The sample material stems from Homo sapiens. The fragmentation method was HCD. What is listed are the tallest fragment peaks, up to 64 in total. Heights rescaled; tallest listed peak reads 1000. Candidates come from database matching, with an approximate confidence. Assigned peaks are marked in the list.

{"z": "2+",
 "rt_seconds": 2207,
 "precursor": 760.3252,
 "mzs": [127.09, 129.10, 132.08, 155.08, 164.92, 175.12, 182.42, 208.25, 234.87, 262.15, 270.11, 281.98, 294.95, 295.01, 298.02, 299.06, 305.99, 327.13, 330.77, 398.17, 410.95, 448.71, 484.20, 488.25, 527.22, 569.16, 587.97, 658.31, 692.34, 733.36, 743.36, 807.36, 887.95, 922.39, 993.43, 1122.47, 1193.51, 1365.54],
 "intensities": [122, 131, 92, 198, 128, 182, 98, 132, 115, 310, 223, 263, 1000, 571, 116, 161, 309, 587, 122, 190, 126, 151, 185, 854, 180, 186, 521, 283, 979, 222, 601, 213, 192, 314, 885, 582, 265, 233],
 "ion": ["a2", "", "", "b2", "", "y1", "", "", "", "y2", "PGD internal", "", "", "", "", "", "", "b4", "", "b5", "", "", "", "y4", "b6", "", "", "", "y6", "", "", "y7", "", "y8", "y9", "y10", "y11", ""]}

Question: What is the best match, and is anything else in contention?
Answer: GPGDAEADDGFPESR (prob. 0.99)

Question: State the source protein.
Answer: Rho-associated protein kinase 2 (ROCK2, O75116), residues 1138 to 1152.

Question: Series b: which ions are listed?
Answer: b2, b4, b5 and b6.

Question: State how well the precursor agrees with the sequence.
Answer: Calculated m/z: 760.3184; error: +8.9 ppm.

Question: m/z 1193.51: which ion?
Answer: The signal at m/z 1193.51 is annotated y11: the last 11 residues (AEADDGFPESR), charge 1+.